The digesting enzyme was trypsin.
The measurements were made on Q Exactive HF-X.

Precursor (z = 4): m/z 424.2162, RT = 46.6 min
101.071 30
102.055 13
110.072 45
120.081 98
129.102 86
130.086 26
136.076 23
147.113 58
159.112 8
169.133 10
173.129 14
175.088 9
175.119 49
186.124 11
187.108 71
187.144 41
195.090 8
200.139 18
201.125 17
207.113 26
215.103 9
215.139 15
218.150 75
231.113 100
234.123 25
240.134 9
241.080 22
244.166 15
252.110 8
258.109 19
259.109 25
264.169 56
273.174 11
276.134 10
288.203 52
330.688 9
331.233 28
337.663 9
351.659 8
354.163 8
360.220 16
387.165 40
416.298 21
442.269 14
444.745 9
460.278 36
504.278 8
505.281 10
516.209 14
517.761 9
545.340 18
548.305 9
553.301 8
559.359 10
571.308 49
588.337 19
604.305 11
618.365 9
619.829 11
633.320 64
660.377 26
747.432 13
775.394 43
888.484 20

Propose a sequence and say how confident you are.
NFGHHNVLDDEKLR - high, 99%

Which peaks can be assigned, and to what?
102.055 is imm. E | 110.072 is imm. H | 120.081 is imm. F | 175.119 is y1 | 200.139 is y3-NH3²⁺ | 234.123 is a2 | 264.169 is y4-H2O²⁺ | 273.174 is y4²⁺ | 288.203 is y2 | 330.688 is y5²⁺ | 416.298 is y3 | 444.745 is y7²⁺ | 545.340 is y4 | 619.829 is y10²⁺ | 775.394 is y6 | 888.484 is y7

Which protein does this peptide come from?
Glutaredoxin-related protein 5, mitochondrial (DPMN_088325, A0A9D4QWE7, Dreissena polymorpha), residues 74 to 87.

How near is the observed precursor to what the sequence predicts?
Theory gives m/z 424.2156; the error is then +1.5 ppm.

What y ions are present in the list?
y1, y2, y3, y4, y5, y6, y7 and y10.